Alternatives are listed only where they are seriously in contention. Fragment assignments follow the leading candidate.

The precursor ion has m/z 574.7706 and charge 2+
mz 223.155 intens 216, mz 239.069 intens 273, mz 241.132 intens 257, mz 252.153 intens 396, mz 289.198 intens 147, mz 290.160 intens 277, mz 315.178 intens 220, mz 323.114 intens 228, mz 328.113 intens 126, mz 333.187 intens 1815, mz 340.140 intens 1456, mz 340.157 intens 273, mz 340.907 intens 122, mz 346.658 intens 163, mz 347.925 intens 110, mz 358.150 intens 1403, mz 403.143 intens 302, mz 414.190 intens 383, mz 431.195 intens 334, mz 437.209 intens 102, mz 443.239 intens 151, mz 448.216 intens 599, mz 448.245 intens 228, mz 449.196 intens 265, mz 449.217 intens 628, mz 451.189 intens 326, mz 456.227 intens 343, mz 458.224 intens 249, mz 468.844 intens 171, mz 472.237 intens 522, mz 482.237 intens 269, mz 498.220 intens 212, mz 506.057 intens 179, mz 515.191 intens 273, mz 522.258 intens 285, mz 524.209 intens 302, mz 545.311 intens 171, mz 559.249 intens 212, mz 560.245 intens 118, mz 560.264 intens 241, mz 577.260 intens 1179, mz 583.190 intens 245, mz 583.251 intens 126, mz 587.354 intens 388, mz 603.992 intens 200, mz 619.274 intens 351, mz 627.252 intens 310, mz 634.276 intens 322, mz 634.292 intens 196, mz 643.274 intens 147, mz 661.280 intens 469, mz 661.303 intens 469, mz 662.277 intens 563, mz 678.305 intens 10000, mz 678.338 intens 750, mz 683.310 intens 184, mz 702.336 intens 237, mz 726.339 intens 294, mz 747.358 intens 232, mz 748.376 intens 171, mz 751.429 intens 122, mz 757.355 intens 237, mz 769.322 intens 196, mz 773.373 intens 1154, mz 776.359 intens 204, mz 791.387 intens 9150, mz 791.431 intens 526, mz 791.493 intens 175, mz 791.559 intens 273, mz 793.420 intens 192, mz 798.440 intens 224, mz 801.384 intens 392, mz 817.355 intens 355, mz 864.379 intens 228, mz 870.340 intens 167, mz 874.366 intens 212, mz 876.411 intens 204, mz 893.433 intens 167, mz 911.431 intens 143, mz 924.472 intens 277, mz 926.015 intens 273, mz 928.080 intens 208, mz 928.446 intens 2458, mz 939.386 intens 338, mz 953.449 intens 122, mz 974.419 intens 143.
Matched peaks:
| m/z | ion |
|---|---|
| 333.187 | y3 +GTR |
| 448.216 | y4 +D |
| 577.260 | y5 +E |
| 678.305 | y6 +T |
| 791.387 | y7 +L |
| 928.446 | y8 +H |
| 358.150 | b3 +GYH |
| 974.419 | b9 |
| 315.178 | y3-H2O |
| 559.249 | y5-H2O |
| 661.280 | y6-NH3 |
| 773.373 | y7-H2O |
| 340.140 | b3-H2O |
| 683.310 | b6-H2O |
| 403.143 | internal TEDG |
Call: GYHLTEDGTR (confident, 99%)
Mods: none
Calculated monoisotopic mass: 1147.5258 Da
Observed mass: 1147.527 Da

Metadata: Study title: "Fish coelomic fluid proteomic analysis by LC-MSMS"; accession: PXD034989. Digestion protease: trypsin. Acquired on timsTOF Pro.